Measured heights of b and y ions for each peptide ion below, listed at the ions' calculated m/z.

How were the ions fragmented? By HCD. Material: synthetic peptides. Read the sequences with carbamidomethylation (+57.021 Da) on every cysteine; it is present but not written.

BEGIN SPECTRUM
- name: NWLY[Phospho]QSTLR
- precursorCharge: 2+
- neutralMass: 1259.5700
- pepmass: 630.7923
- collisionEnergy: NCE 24
mass | I | assignment
175.119 | 5 | y1
288.203 | 3 | y2
301.130 | 51 | b2
389.251 | 5 | y3
414.214 | 25 | b3
476.283 | 10 | y4
480.731 | 9 | y7^2
573.771 | 32 | y8^2
604.341 | 16 | y5
657.243 | 7 | b4
785.302 | 2 | b5
847.371 | 66 | y6
960.455 | 100 | y7
END SPECTRUM

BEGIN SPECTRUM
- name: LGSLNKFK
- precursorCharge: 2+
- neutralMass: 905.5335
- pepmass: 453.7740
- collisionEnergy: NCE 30
mass | I | assignment
147.113 | 11 | y1
171.113 | 25 | b2
258.145 | 10 | b3
294.181 | 14 | y2
368.721 | 1 | y6^2
536.319 | 36 | y4
613.367 | 3 | b6
649.403 | 12 | y5
736.435 | 43 | y6
760.435 | 2 | b7
793.457 | 100 | y7
END SPECTRUM

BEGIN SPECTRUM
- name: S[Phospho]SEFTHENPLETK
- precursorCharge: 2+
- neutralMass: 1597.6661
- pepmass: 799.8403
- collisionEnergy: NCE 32
mass | I | assignment
147.113 | 29 | y1
248.160 | 100 | y2
255.038 | 6 | b2
377.203 | 28 | y3
384.080 | 14 | b3
484.246 | 26 | y8^2
490.287 | 7 | y4
534.770 | 19 | y9^2
587.340 | 47 | y5
608.304 | 34 | y10^2
672.825 | 10 | y11^2
701.383 | 32 | y6
716.341 | 21 | y12^2
769.255 | 3 | b6
830.425 | 40 | y7
898.298 | 5 | b7
967.484 | 52 | y8
1012.341 | 22 | b8
1068.532 | 38 | y9
1215.600 | 29 | y10
1222.478 | 5 | b10
1351.520 | 5 | b11
END SPECTRUM

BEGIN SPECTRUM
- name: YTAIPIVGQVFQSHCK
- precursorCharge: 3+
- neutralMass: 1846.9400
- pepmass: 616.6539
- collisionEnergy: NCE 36
mass | I | assignment
147.113 | 15 | y1
265.118 | 40 | b2
307.143 | 40 | y2
336.155 | 27 | b3
444.202 | 33 | y3
531.234 | 47 | y4
545.759 | 15 | y9^2
595.293 | 22 | y10^2
659.293 | 24 | y5
700.361 | 56 | y12^2
806.361 | 56 | y6
905.430 | 45 | y7
1090.510 | 100 | y9
1189.578 | 80 | y10
1302.662 | 7 | y11
1399.715 | 5 | y12
END SPECTRUM

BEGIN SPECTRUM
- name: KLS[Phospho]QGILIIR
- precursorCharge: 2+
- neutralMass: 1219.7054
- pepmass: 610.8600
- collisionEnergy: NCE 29
mass | I | assignment
175.119 | 36 | y1
242.186 | 85 | b2
288.203 | 22 | y2
401.287 | 22 | y3
409.185 | 7 | b3
514.371 | 33 | y4
537.243 | 4 | b4
627.455 | 12 | y5
684.477 | 58 | y6
707.349 | 8 | b6
812.535 | 100 | y7
820.433 | 7 | b7
933.517 | 15 | b8
979.534 | 43 | y8
1046.601 | 10 | b9
1092.618 | 6 | y9
END SPECTRUM

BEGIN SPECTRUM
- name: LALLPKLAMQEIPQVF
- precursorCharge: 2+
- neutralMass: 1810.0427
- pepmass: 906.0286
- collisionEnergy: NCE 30
mass | I | assignment
166.086 | 9 | y1
185.128 | 20 | b2
265.155 | 9 | y2
298.213 | 46 | b3
393.213 | 5 | y3
411.297 | 13 | b4
490.266 | 100 | y4
508.349 | 2 | b5
540.336 | 2 | b10^2
603.350 | 3 | y5
604.857 | 6 | b11^2
636.444 | 3 | b6
652.358 | 1 | y11^2
749.528 | 7 | b7
820.565 | 6 | b8
951.606 | 4 | b9
1079.665 | 3 | b10
1208.707 | 18 | b11
1321.791 | 19 | b12
1400.761 | 1 | y12
END SPECTRUM

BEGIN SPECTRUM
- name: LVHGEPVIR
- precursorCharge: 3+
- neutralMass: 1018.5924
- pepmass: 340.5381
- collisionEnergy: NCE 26
mass | I | assignment
175.119 | 22 | y1
213.160 | 2 | b2
242.666 | 32 | y4^2
268.645 | 8 | b5^2
288.203 | 100 | y2
317.171 | 27 | b6^2
350.219 | 10 | b3
387.271 | 42 | y3
404.227 | 23 | y7^2
407.240 | 7 | b4
453.761 | 16 | y8^2
484.324 | 40 | y4
536.283 | 40 | b5
613.367 | 1 | y5
633.336 | 13 | b6
670.388 | 17 | y6
732.404 | 3 | b7
END SPECTRUM

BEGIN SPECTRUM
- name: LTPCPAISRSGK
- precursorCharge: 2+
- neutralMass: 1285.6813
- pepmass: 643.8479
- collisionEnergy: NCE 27
mass | I | assignment
215.139 | 6 | b2
408.240 | 3 | y8^2
472.222 | 1 | b4
488.256 | 4 | y9^2
534.299 | 2 | y5
536.782 | 100 | y10^2
587.306 | 6 | y11^2
647.383 | 2 | y6
815.473 | 36 | y8
975.504 | 2 | y9
1072.557 | 14 | y10
END SPECTRUM

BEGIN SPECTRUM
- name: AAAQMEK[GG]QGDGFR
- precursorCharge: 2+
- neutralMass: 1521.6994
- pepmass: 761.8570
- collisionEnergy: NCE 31
mass | I | assignment
143.081 | 36 | b2
175.119 | 15 | y1
214.119 | 25 | b3
322.187 | 5 | y2
342.177 | 31 | b4
379.209 | 65 | y3
461.230 | 7 | y7^2
473.218 | 15 | b5
494.236 | 13 | y4
525.752 | 4 | y8^2
551.257 | 74 | y5
591.272 | 18 | y9^2
602.260 | 9 | b6
655.301 | 13 | y10^2
679.316 | 70 | y6
690.820 | 34 | y11^2
726.338 | 9 | y12^2
844.398 | 8 | b7
921.454 | 71 | y7
972.457 | 6 | b8
1050.496 | 88 | y8
1144.505 | 4 | b10
1181.537 | 100 | y9
1309.595 | 14 | y10
1380.632 | 9 | y11
END SPECTRUM

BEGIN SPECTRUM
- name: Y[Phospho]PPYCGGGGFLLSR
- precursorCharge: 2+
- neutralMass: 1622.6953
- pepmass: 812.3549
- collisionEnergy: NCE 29
mass | I | assignment
175.119 | 4 | y1
262.151 | 5 | y2
341.090 | 24 | b2
375.235 | 5 | y3
438.142 | 1 | b3
488.319 | 2 | y4
601.206 | 13 | b4
642.314 | 31 | y12^2
690.840 | 100 | y13^2
692.409 | 3 | y6
749.430 | 1 | y7
761.236 | 8 | b5
806.452 | 6 | y8
818.258 | 2 | b6
863.473 | 27 | y9
875.279 | 1 | b7
1023.504 | 51 | y10
1136.391 | 1 | b10
1186.567 | 12 | y11
1249.475 | 2 | b11
1283.620 | 69 | y12
1362.559 | 1 | b12
END SPECTRUM

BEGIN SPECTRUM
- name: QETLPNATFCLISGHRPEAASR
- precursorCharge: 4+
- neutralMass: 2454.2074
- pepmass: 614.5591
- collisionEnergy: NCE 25
mass | I | assignment
175.119 | 2 | y1
258.108 | 5 | b2
359.156 | 3 | b3
394.211 | 2 | y11^3
462.244 | 2 | y8^2
472.240 | 2 | b4
485.249 | 5 | y13^3
490.755 | 7 | y9^2
534.271 | 22 | y10^2
567.955 | 5 | y15^3
590.813 | 19 | y11^2
591.634 | 2 | y16^3
609.305 | 4 | b16^3
629.648 | 2 | y17^3
630.321 | 2 | y6
647.355 | 19 | y12^2
661.999 | 100 | y18^3
727.370 | 30 | y13^2
733.376 | 2 | y20^3
754.373 | 2 | b7
800.904 | 29 | y14^2
851.428 | 8 | y15^2
855.421 | 2 | b8
886.947 | 5 | y16^2
943.968 | 3 | y17^2
992.495 | 2 | y18^2
1162.520 | 2 | b10
END SPECTRUM

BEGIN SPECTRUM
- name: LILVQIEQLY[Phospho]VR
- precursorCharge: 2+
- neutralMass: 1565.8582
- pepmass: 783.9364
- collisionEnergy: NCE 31
mass | I | assignment
175.119 | 10 | y1
227.175 | 100 | b2
274.187 | 7 | y2
340.259 | 78 | b3
439.328 | 15 | b4
517.217 | 25 | y3
564.776 | 8 | y8^2
567.386 | 12 | b5
614.310 | 4 | y9^2
630.301 | 19 | y4
670.852 | 3 | y10^2
680.471 | 6 | b6
758.360 | 9 | y5
887.402 | 51 | y6
937.572 | 1 | b8
1000.486 | 85 | y7
1128.545 | 14 | y8
1227.613 | 56 | y9
1340.697 | 35 | y10
END SPECTRUM